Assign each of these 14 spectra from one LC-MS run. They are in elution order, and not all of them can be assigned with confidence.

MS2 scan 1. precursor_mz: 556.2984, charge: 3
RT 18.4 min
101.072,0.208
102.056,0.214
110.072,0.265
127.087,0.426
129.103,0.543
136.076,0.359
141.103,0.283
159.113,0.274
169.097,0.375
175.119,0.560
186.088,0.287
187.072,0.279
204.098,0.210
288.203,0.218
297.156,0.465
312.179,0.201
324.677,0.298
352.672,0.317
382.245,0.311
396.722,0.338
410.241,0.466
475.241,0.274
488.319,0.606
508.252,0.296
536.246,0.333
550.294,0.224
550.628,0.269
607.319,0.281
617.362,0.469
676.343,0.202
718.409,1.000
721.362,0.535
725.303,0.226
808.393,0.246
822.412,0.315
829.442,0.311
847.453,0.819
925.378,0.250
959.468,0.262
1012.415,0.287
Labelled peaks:
y1 +R 175.119
y2 +I 288.203
y4 +TV 488.319
y5 +E 617.362
y6 +T 718.409
y7 +E 847.453
b4 536.246
b5 +K[Carbamidomethyl] 721.362
b7^2+ +VE 475.241
y7-H2O 829.442
b5-NH3^2+ 352.672
a4 508.252
parent-H2O^3+ 550.294
imm(E) 102.056
imm(Y) 136.076
parent-H2O^3+ isotope 550.628
Peptide matches: {"SRYEK[Carbamidomethyl]VETETVIR": "90%"}
Mods: carbamidomethylation on K5 | Calculated monoisotopic mass: 1665.8686 Da | Mass error: +2.9 ppm | Matched intensity: 48% | Source protein: Major antigen-like (LOC116302485, A0A6P8ILG1)

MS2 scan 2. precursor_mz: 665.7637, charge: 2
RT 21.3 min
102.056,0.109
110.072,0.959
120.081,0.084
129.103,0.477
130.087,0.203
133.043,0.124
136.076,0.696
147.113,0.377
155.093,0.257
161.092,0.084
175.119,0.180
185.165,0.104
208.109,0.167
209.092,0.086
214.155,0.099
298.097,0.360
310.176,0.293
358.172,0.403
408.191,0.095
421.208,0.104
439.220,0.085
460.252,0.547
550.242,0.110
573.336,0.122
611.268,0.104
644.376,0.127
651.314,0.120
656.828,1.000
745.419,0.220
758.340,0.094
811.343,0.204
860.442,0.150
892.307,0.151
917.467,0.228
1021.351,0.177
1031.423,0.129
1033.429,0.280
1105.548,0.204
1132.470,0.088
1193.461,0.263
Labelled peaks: -
Peptide matches: unknown

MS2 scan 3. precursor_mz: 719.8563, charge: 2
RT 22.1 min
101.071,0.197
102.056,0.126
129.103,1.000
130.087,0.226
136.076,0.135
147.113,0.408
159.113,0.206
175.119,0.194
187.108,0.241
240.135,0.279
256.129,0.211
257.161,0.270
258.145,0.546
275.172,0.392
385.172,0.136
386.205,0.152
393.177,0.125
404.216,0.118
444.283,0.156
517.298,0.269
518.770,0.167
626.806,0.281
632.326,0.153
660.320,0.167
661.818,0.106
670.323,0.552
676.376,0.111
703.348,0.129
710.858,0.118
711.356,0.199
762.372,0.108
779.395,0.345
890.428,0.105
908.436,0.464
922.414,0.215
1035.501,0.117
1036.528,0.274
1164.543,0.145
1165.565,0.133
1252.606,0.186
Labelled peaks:
y1 +K 147.113
y2 +Q 275.172
y3 +Q[Deamidated] 404.216
y4 +L 517.298
y5 +D 632.326
y6 +F 779.395
y7 +E 908.436
y8 +K 1036.528
y8^2+ 518.770
y9 +E 1165.565
y10 +S 1252.606
y10^2+ 626.806
y11^2+ +S 670.323
b2 +VS 187.108
b6 660.320
b8 +FD 922.414
b9 +L 1035.501
b10 +Q[Deamidated] 1164.543
y1-H2O 129.103
y1-NH3 130.087
y2-H2O 257.161
y2-NH3 258.145
y3-H2O 386.205
y6-NH3 762.372
y7-H2O 890.428
b3-H2O 256.129
b4-H2O 385.172
a2 159.113
parent-H2O^2+ 710.858
imm(Q) 101.071
imm(E) 102.056
parent-H2O^2+ isotope 711.356
Peptide matches: {"VSSEKEFDLQ[Deamidated]QK": "99%"}
Mods: deamidation on Q10 | Calculated monoisotopic mass: 1437.6987 Da | Mass error: -0.5 ppm | Matched intensity: 87% | Source protein: Major antigen-like (LOC116302485, A0A6P8ILG1)

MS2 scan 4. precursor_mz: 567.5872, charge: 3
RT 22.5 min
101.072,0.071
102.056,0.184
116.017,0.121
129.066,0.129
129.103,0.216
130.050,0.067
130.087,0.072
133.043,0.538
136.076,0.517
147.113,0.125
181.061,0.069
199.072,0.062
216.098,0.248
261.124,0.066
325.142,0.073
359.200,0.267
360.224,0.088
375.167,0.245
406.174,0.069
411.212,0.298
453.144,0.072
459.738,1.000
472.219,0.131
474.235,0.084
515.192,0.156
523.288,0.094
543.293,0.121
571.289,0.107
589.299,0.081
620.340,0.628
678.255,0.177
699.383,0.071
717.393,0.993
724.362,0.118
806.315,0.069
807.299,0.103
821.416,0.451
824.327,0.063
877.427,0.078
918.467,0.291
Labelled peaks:
y1 +K 147.113
y3 +NV 360.224
y4 +Y 523.288
y5 +P 620.340
y6 +P 717.393
y6^2+ 359.200
y7 +C[Carbamidomethyl] 877.427
b6 824.327
y1-H2O 129.103
y1-NH3 130.087
b4-NH3 515.192
b5-NH3 678.255
b6-H2O 806.315
b6-NH3 807.299
a1 101.072
a2 216.098
int. PY 261.124
int. PYN 375.167
int. C[Carbamidomethyl]YE 453.144
int. PPYN 472.219
int. PYNV 474.235
int. PPYNV 571.289
imm(E) 102.056
imm(C(cam)) 133.043
imm(Y) 136.076
Peptide matches: {"QDKC[Carbamidomethyl]YEC[Carbamidomethyl]PPYNVK": "75%"}

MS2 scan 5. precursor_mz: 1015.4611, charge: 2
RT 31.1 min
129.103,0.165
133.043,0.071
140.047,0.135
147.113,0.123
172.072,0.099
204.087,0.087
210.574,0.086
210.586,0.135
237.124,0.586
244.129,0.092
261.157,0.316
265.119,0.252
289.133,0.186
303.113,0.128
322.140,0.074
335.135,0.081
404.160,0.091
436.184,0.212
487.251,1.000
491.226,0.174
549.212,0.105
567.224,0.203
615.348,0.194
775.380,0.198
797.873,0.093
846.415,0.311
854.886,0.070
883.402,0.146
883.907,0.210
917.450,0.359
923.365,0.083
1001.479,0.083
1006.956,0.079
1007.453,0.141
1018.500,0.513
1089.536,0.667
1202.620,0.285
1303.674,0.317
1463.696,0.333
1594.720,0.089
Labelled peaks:
y1 +K 147.113
y2 +N 261.157
y4 +PE 487.251
y5 +K 615.348
y6 +C[Carbamidomethyl] 775.380
y7 +A 846.415
y8 +A 917.450
y14^2+ 797.873
y15^2+ +N 854.886
y16^2+ +G 883.402
b2 +TY 265.119
b3 +G 322.140
b4 +N 436.184
y1-H2O 129.103
y2-NH3 244.129
a2 237.124
parent-NH3^2+ 1006.956
int. GN 172.072
int. C[Carbamidomethyl]K 289.133
int. AAC[Carbamidomethyl] 303.113
int. YGN 335.135
imm(C(cam)) 133.043
y16^2+ isotope 883.907
parent-NH3^2+ isotope 1007.453
Peptide matches: {"TYGNM[Oxidation]C[Propionamide]TLAAAAC[Carbamidomethyl]KPENK": "70%"}

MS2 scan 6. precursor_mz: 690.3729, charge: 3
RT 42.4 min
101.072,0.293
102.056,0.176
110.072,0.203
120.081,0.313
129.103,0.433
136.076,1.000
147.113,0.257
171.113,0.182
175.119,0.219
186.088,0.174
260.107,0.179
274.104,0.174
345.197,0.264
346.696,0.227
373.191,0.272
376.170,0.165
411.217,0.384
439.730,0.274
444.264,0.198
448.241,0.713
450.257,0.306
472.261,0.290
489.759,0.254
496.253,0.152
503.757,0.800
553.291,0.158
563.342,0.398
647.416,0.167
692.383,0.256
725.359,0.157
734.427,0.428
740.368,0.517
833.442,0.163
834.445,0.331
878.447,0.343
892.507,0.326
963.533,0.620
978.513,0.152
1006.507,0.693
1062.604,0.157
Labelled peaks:
y1 +K 147.113
y6 734.427
y9 +AGT 963.533
y10 +V 1062.604
b4 450.257
b5 +I 563.342
b6 +E 692.383
b6^2+ 346.696
b7^2+ +E 411.217
b8 +G 878.447
b8^2+ 439.730
b9 +Q 1006.507
b9^2+ 503.757
b10^2+ +V 553.291
y1-H2O 129.103
a9 978.513
int. VA 171.113
int. GQ 186.088
int. PMF 376.170
imm(Q) 101.072
imm(E) 102.056
imm(H) 110.072
imm(F) 120.081
Peptide matches: {"RGHVIEEGQVAGTPMFLVK at M+1": "99%"}
Mods: none | Calculated monoisotopic mass: 2067.0935 Da | Matched intensity: 58% | Source protein: Translation elongation factor 2-like (LOC116294198, A0A6P8HY58)

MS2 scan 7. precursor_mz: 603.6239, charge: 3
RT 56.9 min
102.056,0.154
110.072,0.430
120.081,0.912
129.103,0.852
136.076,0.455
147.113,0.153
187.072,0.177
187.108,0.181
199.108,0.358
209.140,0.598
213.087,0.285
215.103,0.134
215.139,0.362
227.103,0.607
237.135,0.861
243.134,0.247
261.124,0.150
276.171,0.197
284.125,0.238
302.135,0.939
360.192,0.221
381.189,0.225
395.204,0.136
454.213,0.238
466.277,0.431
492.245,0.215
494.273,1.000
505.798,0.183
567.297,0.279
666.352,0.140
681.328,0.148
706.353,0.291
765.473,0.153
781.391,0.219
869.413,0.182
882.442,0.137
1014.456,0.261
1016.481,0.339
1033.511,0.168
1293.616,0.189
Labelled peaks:
y3 +PEG 302.135
b2 +HV 237.135
b4 +SG 381.189
b5 +I 494.273
b7 +PD 706.353
b8 +Y 869.413
b9 +F 1016.481
y2-H2O 187.072
y3-H2O 284.125
a2 209.140
a5 466.277
int. VS 187.108
int. PE-CO 199.108
int. PD 213.087
int. PE 227.103
int. FK 276.171
int. FKES 492.245
imm(E) 102.056
imm(H) 110.072
imm(F) 120.081
imm(Y) 136.076
Peptide matches: {"HVSGIPDYFKESFPEG": "90%"}
Mods: none | Calculated monoisotopic mass: 1807.8417 Da | Mass error: +4.5 ppm | Matched intensity: 68% | Source protein: GFP-like non-fluorescent chromoprotein FP595 (LOC116287602, A0A6P8H3W9) | Peptide ends: one end was not made by the enzyme

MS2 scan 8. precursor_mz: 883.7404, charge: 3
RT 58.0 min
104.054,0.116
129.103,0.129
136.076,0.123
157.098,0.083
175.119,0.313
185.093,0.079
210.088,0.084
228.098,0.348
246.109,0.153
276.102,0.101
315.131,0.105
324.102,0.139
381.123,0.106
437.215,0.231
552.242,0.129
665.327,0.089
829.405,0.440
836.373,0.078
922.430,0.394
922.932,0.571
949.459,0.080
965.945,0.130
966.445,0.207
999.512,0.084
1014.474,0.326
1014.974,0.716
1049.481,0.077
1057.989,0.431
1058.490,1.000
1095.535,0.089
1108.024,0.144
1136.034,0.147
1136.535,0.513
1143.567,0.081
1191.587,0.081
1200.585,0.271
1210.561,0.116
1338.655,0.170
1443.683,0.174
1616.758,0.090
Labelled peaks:
y1 +R 175.119
y3 +FD 437.215
y4 +D 552.242
y5 +I 665.327
y16^2+ 922.932
y17^2+ +S 966.445
y18^2+ +P 1014.974
y19^2+ +S 1058.490
y20^2+ +V 1108.024
y21^2+ +G 1136.535
b3 +ASS 246.109
y8-NH3 949.459
y19-H2O^2+ 1049.481
b3-H2O 228.098
int. GV-CO 129.103
int. GV 157.098
int. SP 185.093
int. SMG 276.102
imm(M) 104.054
imm(Y) 136.076
Peptide matches: {"ASSMGVSPSPM[Oxidation]GGYKDNSTLIDFDR at M+1": "75%", "ASSMGVSPSP[Oxidation]MGGYKDNSTLIDFDR at M+1": "15%"}
The site of the modification is ambiguous.
Source protein: Syntaxin-7 (LOC116294718, A0A6P8HSN2)

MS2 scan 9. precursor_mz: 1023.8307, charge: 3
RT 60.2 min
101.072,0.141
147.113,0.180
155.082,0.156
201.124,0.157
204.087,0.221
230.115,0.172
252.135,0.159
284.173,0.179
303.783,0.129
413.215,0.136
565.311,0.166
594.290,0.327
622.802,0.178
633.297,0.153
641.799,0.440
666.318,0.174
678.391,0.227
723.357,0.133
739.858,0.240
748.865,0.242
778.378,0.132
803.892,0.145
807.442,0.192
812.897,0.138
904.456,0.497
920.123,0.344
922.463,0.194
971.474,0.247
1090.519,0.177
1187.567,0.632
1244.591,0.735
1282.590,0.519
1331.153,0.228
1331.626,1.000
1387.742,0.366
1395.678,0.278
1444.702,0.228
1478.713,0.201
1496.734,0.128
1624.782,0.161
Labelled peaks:
y1 +K 147.113
y2 +H 284.173
y3 +E 413.215
y8 904.456
y10 +GE 1090.519
y11 +P 1187.567
y11^2+ 594.290
y12 +G 1244.591
y12^2+ 622.802
y13 +S 1331.626
y13^2+ 666.318
y14 +L 1444.702
b2 +SL 201.124
b5 +INH 565.311
b6 +I 678.391
b7 +E 807.442
b8 +D 922.463
b12 1282.590
b12^2+ 641.799
b13 +L 1395.678
b14 +T 1496.734
b14^2+ 748.865
b15 +Q 1624.782
b15^2+ 812.897
y15-NH3^2+ 778.378
b12-NH3^2+ 633.297
b14-H2O 1478.713
b14-H2O^2+ 739.858
b15-H2O^2+ 803.892
int. GP 155.082
int. TQ 230.115
imm(Q) 101.072
Peptide matches: {"SLINHIEDTGSDLTQLSGPGEGSSFIEHK at M+1": "90%"}
Mods: none | Calculated monoisotopic mass: 3067.4734 Da | Matched intensity: 83% | Source protein: Nesprin-1-like (LOC116308019, A0A6P8J3K3)

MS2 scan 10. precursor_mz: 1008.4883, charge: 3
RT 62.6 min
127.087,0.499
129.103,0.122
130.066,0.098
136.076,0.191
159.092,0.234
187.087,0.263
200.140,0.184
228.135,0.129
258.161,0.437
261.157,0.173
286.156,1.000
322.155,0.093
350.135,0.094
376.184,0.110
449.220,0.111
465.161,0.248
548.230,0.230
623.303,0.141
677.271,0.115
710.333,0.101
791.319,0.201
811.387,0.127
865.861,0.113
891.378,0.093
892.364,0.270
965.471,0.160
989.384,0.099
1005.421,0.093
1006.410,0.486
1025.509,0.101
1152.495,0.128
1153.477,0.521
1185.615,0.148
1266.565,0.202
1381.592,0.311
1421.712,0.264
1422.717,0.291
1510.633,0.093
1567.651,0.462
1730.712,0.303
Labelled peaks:
y5 623.303
y6 +S 710.333
y7 +T 811.387
y9 +TI 1025.509
y13 1421.712
y26^3+ 965.471
b2 +QV 228.135
y1-H2O 129.103
a2 200.140
imm(Y) 136.076
imm(W) 159.092
y13 isotope 1422.717
Peptide matches: {"QVWSVSGN[Deamidated]KGDQWQPGELTITSPTDYK at M+1": "35%", "QVWSVSGNKGDQWQ[Deamidated]PGELTITSPTDYK at M+1": "10%", "QVWSVSGNKGDQ[Deamidated]WQPGELTITSPTDYK at M+1": "10%"}

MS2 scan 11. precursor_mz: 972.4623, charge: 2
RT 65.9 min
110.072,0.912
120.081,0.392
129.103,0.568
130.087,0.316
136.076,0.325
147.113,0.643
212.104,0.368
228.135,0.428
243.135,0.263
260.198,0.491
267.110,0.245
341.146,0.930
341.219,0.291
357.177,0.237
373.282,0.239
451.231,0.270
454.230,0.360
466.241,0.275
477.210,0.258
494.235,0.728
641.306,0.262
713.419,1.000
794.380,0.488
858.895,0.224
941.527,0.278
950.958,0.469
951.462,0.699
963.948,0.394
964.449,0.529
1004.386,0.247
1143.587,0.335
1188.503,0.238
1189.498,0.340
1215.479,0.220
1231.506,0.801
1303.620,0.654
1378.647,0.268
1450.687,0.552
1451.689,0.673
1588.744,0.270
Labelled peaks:
y1 +K 147.113
y2 +L 260.198
y3 +L 373.282
y6 +PNE 713.419
y8 +VE 941.527
y10 +SD 1143.587
y11 +C[Carbamidomethyl] 1303.620
y12 +F 1450.687
y13^2+ +H 794.380
y14^2+ +E 858.895
b2 +[Carbamyl]-AI 228.135
b3 +E 357.177
b4 +H 494.235
b5 +F 641.306
b10 1231.506
y1-H2O 129.103
y1-NH3 130.087
a4 466.241
parent-NH3^2+ 963.948
int. PN 212.104
int. IE 243.135
int. EH 267.110
int. EPN 341.146
int. PNEL 454.230
imm(H) 110.072
imm(F) 120.081
parent-NH3^2+ isotope 964.449
y12 isotope 1451.689
Peptide matches: {"[Carbamyl]-AIEHFC[Carbamidomethyl]SDVEPNELLK": "85%"}
Mods: carbamylation on the N-terminus and carbamidomethylation on C6 | Calculated monoisotopic mass: 1942.9095 Da | Mass error: +0.3 ppm | Matched intensity: 78% | Source protein: Golgi apparatus protein 1-like isoform X1 (LOC116292546, A0A6P8HIS0)

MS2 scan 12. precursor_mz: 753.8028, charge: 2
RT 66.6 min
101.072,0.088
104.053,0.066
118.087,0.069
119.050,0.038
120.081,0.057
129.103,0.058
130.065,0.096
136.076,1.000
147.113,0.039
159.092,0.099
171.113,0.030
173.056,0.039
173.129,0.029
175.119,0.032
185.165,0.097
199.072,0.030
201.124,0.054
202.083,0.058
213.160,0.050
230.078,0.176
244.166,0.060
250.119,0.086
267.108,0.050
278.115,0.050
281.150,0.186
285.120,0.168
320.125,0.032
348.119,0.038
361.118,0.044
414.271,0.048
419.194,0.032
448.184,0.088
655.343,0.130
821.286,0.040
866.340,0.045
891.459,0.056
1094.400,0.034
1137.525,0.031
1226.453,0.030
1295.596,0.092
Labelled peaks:
y1 +V 118.087
y2 +Y 281.150
b2 +GD 173.056
b3 +G 230.078
b4 +M 361.118
b13 1226.453
b10-H2O 821.286
b12-H2O 1094.400
a3 202.083
int. NY-CO 250.119
int. NY 278.115
imm(M) 104.053
imm(Y) 136.076
imm(W) 159.092
Peptide matches: {"GDGMYGGGGSWSNYV": "85%"}
Mods: none | Calculated monoisotopic mass: 1505.5881 Da | Mass error: +1.9 ppm | Matched intensity: 56% | Source protein: Hemicentin-1-like (LOC116297261, A0A6P8I0R0) | Peptide ends: one end was not made by the enzyme

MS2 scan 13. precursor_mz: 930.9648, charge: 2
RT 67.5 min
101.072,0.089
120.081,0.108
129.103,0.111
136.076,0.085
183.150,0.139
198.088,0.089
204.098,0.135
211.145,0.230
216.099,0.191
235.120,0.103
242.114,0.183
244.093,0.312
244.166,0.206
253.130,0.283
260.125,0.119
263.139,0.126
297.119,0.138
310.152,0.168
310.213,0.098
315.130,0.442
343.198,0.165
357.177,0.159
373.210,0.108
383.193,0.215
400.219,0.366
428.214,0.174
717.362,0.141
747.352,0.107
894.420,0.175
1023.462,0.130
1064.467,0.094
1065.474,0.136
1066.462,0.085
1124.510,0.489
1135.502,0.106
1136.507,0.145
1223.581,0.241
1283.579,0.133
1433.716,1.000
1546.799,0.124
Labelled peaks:
y2 +PK 244.166
y7 747.352
y8 +F 894.420
y9 +E 1023.462
y10 +T 1124.510
y11 +V 1223.581
y13 +PL 1433.716
y13^2+ 717.362
y14 +L 1546.799
b3 +AN[Deamidated]Q 315.130
b4 +L 428.214
y1-H2O 129.103
b3-H2O 297.119
a4 400.219
int. LP-CO 183.150
int. LP 211.145
int. N[Deamidated]Q-CO 216.099
int. N[Deamidated]Q 244.093
int. PLV 310.213
int. N[Deamidated]QL 357.177
imm(Q) 101.072
imm(F) 120.081
Peptide matches: {"AN[Deamidated]QLPLVTEFSDETAPK": "90%", "ANQ[Deamidated]LPLVTEFSDETAPK": "5%"}
The site of the modification is ambiguous.
Mods: deamidation on N2 | Calculated monoisotopic mass: 1859.9153 Da | Mass error: -0.1 ppm | Matched intensity: 68% | Source protein: Protein disulfide-isomerase (LOC116295368, A0A6P8I2E5)

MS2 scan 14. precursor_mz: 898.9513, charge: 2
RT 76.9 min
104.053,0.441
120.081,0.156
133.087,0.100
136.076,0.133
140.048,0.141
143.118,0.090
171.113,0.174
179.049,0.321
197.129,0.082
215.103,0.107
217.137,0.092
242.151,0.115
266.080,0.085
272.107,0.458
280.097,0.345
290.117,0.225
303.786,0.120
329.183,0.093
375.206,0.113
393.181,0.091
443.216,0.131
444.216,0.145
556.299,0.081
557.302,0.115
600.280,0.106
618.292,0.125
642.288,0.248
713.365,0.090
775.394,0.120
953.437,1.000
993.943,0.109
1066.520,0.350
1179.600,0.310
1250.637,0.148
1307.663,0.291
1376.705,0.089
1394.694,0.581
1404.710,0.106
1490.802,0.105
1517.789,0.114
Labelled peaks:
y1 +C[Carbamidomethyl] 179.049
y2 +T 280.097
y3 +L 393.181
y9 953.437
y10 +L 1066.520
y11 +L 1179.600
y12 +A 1250.637
y13 +G 1307.663
y14 +S 1394.694
b3 +ASM 290.117
b7 618.292
b15 1404.710
b16 +L 1517.789
y14-H2O 1376.705
b3-H2O 272.107
b7-H2O 600.280
b8-H2O 713.365
int. GL-CO 143.118
int. GL 171.113
int. PV 197.129
int. GAL 242.151
int. ISGA 329.183
imm(M) 104.053
Peptide matches: {"ASMISGALLPVDGGLLTC[Carbamidomethyl] with a sodium ion in place of a proton (+21.982 Da) (unlocalised)": "90%"}
Source protein: D-erythrulose reductase-like (LOC116308642, A0A6P8J5K9)

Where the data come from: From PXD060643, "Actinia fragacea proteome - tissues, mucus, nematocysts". Organism of origin: Actinia fragacea. Recorded for this sample: extract: SDT buffer protein extract, trypsin digest. Proteins were digested with trypsin. The spectra come from Q Exactive HF, and fragmentation was by HCD.